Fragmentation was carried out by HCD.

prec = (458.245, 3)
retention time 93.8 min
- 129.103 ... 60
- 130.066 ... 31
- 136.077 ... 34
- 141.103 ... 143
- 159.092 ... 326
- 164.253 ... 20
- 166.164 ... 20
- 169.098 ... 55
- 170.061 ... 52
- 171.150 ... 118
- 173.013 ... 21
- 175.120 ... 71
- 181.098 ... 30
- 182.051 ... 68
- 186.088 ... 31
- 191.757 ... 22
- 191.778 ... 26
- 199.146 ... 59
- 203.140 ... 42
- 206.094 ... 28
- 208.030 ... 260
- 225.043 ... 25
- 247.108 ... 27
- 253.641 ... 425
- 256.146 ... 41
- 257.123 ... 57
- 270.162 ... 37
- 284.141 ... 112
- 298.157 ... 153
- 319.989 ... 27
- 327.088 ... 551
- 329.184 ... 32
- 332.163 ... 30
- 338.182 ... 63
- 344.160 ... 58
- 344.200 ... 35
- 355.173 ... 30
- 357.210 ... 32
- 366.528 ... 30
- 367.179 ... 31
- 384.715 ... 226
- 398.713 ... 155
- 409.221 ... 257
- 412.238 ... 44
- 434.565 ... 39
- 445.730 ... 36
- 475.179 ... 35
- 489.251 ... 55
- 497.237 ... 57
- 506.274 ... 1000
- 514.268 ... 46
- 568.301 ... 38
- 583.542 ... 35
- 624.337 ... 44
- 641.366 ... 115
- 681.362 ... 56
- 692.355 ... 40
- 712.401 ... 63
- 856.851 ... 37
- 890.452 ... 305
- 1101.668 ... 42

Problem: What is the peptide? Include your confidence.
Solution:
  APWKPTWPAYR 99%

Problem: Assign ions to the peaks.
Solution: 175.120 [y1], 338.182 [y2], 409.221 [y3], 506.274 [y4], 253.641 [y4^2], 692.355 [y5], 890.452 [y7], 445.730 [y7^2], 434.565 [y10^3], 169.098 [b2], 355.173 [b3], 489.251 [y4-NH3], 141.103 [a2], 256.146 [internal PW-CO], 284.141 [internal PW], 332.163 [internal PAY], 412.238 [internal PWK], 136.077 [immonium Y], 159.092 [immonium W]